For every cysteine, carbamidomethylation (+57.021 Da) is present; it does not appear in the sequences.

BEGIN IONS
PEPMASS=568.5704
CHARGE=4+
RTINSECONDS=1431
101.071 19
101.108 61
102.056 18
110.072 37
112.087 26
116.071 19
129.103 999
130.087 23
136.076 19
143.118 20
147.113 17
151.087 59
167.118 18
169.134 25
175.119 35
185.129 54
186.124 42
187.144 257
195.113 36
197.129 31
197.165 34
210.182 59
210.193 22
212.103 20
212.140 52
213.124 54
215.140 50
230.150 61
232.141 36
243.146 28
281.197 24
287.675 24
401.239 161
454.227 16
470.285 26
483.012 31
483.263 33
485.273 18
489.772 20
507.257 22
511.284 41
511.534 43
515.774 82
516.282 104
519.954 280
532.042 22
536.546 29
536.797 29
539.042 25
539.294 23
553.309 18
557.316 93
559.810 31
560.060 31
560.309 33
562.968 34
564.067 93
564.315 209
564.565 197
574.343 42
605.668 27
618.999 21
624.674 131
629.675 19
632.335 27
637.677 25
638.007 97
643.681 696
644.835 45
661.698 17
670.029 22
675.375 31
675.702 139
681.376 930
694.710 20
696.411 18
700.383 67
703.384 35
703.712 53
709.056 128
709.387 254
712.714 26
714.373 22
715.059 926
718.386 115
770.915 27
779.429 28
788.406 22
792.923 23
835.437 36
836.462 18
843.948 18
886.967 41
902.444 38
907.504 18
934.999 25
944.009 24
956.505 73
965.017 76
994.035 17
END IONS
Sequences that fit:
1. KTLGGKEIRQETENISVRGR | 99%
Elemental formula: C94H167N33O32
Theoretical neutral mass: 2270.2455 Da
Intensity explained: 63%
Bond coverage: 15 of 19
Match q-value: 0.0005
Precursor neutral mass: 2270.252 Da
Peak assignments:
* 101.071 = imm(Q)
* 101.108 = a1
* 102.056 = imm(E)
* 112.087 = imm(R-NH3)
* 130.087 = y3+++
* 175.119 = y1
* 186.124 = internal-GK
* 187.144 = internal-TL-CO
* 197.129 = internal-TL-H2O
* 212.140 = b2-H2O
* 213.124 = b2-NH3
* 215.140 = internal-TL
* 230.150 = b2
* 232.141 = y2
* 243.146 = internal-GGK
* 287.675 = y5++
* 401.239 = y7++
* 470.285 = y4-NH3
* 483.012 = y17++++
* 483.263 = y17++++ isotope
* 511.284 = y18++++
* 511.534 = y18++++ isotope
* 516.282 = y9++
* 519.954 = y13+++
* 536.546 = y19++++
* 536.797 = y19++++ isotope
* 557.316 = y5-NH3
* 562.968 = y14+++
* 564.067 = prec-H2O++++
* 564.315 = prec-NH3++++
* 564.565 = prec-NH3++++ isotope
* 574.343 = y5
* 605.668 = y15+++
* 624.674 = y16+++
* 643.681 = y17+++
* 644.835 = y11++
* 681.376 = y18+++
* 696.411 = b7-H2O
* 714.373 = y12-NH3++
* 715.059 = y19+++
* 770.915 = y13-NH3++
* 779.429 = y13++
* 792.923 = b14++
* 835.437 = y14-NH3++
* 843.948 = y14++
* 956.505 = y17-NH3++
* 965.017 = y17++

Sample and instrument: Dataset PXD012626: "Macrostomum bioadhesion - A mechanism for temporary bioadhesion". Origin (species): Macrostomum lignano. Sample conditions: strain: DV1; material: tail tissue; extract: deglycosylated. Proteins were cut into peptides with Lys-N. MS instrument: Q Exactive | fragmentation: HCD.